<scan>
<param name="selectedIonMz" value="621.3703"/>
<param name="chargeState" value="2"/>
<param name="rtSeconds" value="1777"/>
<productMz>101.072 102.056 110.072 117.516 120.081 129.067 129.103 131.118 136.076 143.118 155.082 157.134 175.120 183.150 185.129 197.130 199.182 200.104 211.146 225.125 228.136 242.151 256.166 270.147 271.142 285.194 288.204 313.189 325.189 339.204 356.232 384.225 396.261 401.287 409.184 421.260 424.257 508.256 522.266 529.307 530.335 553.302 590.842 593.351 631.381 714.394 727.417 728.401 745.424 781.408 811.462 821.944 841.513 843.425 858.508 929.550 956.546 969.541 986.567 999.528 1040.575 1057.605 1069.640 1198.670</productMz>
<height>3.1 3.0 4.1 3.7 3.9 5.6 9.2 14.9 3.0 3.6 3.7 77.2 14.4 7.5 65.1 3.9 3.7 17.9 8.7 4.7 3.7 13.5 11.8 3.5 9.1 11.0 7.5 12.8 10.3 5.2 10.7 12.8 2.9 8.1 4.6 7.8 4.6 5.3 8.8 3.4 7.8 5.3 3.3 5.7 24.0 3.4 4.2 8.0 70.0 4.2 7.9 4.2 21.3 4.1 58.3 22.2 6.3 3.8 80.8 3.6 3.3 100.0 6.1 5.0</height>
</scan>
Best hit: ALAGALNTELIR (0.99)
Modifications: none | Formula: C54H96N16O17 | Theoretical neutral mass: 1240.7139 Da | Error: +9.7 ppm | Intensity explained: 75% | Backbone bonds with an ion: 10 of 11 | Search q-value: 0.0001 | Source protein: MoxR-like ATPase (SAMN02745219_02810, A0A1M6K7R0) | Measured neutral mass: 1240.726 Da | Order not shown by the fragments: A1-L2
Fragment annotation:
- internal AG-CO, 101.072
- Imm-E, 102.056
- internal AG, 129.067
- a2, 157.134
- y1, 175.120
- b2, 185.129
- internal AGA, 200.104
- internal LN, 228.136
- internal LAG, 242.151
- b3, 256.166
- a4, 285.194
- y2, 288.204
- b4, 313.189
- a5, 356.232
- b5, 384.225
- y3, 401.287
- y10++, 529.307
- y4, 530.335
- y5, 631.381
- y6-H2O, 727.417
- y6-NH3, 728.401
- y6, 745.424
- y7, 858.508
- y8, 929.550
- y9-NH3, 969.541
- y9, 986.567
- y10-NH3, 1040.575
- y10, 1057.605

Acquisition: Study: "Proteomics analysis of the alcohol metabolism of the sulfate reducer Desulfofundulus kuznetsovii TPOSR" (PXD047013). Derived from Desulfofundulus sp. TPOSR. Sample conditions: strain: TPOSR (DSM 110707); genome: GCF_011393055.1; material: cells; treatment: lactate (20 mM) as electron donor; time: mid-exponential phase. The peptides result from digestion with trypsin. Recorded with HCD fragmentation (instrument: Orbitrap Exploris 480).